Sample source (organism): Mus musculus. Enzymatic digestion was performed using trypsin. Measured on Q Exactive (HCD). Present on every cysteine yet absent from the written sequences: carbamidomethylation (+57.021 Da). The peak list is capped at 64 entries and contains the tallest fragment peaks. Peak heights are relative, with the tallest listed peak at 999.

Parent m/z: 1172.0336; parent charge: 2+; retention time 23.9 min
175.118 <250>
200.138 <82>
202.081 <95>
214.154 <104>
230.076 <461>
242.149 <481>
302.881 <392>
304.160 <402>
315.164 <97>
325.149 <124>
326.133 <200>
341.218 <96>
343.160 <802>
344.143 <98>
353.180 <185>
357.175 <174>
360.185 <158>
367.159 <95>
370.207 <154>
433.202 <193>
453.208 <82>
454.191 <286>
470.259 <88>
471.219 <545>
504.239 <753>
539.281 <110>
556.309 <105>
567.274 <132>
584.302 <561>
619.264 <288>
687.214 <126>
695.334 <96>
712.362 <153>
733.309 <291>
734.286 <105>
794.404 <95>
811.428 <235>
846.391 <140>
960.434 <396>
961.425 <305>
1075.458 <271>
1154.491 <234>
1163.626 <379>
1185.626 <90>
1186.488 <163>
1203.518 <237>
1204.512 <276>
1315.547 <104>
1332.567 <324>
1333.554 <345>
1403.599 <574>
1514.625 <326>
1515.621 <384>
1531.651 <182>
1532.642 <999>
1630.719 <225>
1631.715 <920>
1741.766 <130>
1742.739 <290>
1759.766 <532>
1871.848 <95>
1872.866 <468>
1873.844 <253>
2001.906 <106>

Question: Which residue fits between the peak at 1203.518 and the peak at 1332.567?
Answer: That is a gap of 129.049, so it matches glutamate (E) (residue mass 129.043).

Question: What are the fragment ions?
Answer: y1 (175.118), a2 (202.081), internal LQ-CO (214.154), b2 (230.076), internal LQ (242.149), y2 (304.160), a3 (315.164), b3-H2O (325.149), b3-NH3 (326.133), internal LQV (341.218), b3 (343.160), internal DLQ (357.175), internal QLQ (370.207), y3 (433.202), b4-H2O (453.208), b4-NH3 (454.191), internal DLQL (470.259), b4 (471.219), y4 (504.239), a5 (556.309), b5-NH3 (567.274), b5 (584.302), y5 (619.264), b6-NH3 (695.334), b6 (712.362), y6 (733.309), b7-NH3 (794.404), b7 (811.428), y7 (846.391), y8 (960.434), y9 (1075.458), y10-NH3 (1186.488), y10 (1203.518), y10 iso1 (1204.512), y11 (1332.567), y12 (1403.599), y13-H2O (1514.625), y13-NH3 (1515.621), y13 (1532.642), y14 (1631.715), y15-H2O (1741.766), y15-NH3 (1742.739), y15 (1759.766), y16 (1872.866)

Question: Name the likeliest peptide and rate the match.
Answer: NDLQLQVQ[Deamidated]AEQDNLNDAEER
Assignment confidence: 99%
Close rivals: none close

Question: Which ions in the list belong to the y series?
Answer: y1, y2, y3, y4, y5, y6, y7, y8, y9, y10, y11, y12, y13, y14, y15 and y16.

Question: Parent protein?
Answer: Myosin-6 (Myh6, Q02566), residues 887 to 906.